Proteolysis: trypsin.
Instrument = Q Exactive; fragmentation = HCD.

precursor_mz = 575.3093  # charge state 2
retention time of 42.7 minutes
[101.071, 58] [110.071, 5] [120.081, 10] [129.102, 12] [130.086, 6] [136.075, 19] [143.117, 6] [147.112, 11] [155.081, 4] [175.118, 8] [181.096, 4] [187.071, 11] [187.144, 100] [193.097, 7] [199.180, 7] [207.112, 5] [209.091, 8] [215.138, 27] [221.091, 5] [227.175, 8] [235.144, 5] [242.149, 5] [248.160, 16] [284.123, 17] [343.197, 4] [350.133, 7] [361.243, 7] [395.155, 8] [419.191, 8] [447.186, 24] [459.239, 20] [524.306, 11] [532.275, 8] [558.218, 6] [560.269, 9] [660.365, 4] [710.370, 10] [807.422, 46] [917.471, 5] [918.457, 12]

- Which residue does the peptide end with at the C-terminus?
  K, lysine.

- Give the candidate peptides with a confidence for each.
  TLQPGEYITK
Posterior probability: 0.99

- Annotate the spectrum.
  101.071 Imm-Q; 129.102 y_1-H2O; 130.086 y_1-NH3; 136.075 Imm-Y; 147.112 y_1; 155.081 int. PG; 187.071 int. GE; 187.144 a_2; 215.138 b_2; 242.149 int. LQ; 248.160 y_2; 284.123 int. PGE; 343.197 b_3; 350.133 int. GEY; 361.243 y_3; 447.186 int. PGEY; 459.239 y_8-H2O²⁺; 524.306 y_4; 560.269 int. PGEYI; 710.370 y_6; 807.422 y_7; 917.471 y_8-H2O; 918.457 y_8-NH3

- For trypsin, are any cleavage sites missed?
  No.

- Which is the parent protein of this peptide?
  Pancreatic adenocarcinoma up-regulated factor (ZG16B, Q96DA0, Homo sapiens), residues 76 to 85.